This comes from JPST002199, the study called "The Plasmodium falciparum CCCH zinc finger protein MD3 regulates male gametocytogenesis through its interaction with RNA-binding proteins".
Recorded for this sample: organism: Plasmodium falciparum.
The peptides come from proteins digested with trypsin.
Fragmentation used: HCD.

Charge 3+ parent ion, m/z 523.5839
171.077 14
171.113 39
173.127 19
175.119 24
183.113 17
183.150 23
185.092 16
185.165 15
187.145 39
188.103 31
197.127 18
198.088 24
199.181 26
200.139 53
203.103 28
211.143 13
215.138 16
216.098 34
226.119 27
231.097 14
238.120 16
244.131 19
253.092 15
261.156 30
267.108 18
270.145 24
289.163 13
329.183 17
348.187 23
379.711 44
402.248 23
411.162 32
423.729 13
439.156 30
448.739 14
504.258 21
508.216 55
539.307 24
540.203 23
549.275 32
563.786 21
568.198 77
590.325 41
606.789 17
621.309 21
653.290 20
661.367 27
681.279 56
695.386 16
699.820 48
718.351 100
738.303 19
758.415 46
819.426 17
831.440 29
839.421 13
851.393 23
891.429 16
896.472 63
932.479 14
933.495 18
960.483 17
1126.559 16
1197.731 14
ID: GLGEDHELPLC[+57.0215]SNK
Reliability: 99%
Alternatives: n/a
Modifications: carbamidomethylation on C11
Theoretical neutral mass: 1567.7301 Da
Precursor error: -0.1 ppm
Explained intensity: 32%
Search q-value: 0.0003
Observed mass: 1567.730 Da
Residues whose order the peaks leave open: G1-L2, G3-E4, N13-K14
Fragment annotation: y6 at 718.351, y4 at 508.216, a3 at 200.139, y12++ at 699.820, b2 at 171.113, y9++ at 549.275, y2 at 261.156, int. GEDH at 439.156, y7 at 831.440, y3 at 348.187, b8 at 851.393, y5 at 621.309, y2-NH3 at 244.131, b7 at 738.303, y8 at 960.483, y10++ at 606.789